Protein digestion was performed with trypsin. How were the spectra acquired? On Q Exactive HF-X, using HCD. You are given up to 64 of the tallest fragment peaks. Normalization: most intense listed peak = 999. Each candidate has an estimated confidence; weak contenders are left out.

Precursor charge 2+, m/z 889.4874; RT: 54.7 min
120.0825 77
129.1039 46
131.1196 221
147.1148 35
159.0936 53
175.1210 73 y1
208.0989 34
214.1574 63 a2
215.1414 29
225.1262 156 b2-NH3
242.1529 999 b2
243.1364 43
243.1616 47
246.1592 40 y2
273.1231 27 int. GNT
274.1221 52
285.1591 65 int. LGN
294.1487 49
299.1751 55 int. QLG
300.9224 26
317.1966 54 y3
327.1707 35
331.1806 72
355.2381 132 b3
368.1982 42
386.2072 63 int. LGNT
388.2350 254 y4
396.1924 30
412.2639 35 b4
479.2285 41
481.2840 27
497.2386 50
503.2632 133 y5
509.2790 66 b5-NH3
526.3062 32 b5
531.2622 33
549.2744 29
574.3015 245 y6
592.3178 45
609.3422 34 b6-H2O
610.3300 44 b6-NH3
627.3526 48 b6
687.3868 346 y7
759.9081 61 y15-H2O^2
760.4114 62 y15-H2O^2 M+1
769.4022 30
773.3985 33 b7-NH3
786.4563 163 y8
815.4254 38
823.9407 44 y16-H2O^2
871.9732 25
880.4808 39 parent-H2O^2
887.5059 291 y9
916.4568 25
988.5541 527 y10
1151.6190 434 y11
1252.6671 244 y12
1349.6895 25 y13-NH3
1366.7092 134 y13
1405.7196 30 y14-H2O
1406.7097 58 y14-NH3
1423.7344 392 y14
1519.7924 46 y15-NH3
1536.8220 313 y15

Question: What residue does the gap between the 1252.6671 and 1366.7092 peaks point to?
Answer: With a residue mass of 114.0429, asparagine (N) matches the gap of 114.0421.

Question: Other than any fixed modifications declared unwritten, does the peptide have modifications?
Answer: No modification to report.

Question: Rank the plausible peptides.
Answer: LQLGNTYTTVLADAAAR
P(correct): 99%
Other possibilities: n/a

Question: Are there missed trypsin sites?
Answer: There are none.

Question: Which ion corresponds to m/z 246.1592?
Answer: It is y2 at m/z 246.1592: the last 2 residues (AR), charge 1+.

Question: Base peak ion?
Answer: Assignment for m/z 242.1529: b2, i.e. the first 2 residues (LQ), charge 1+.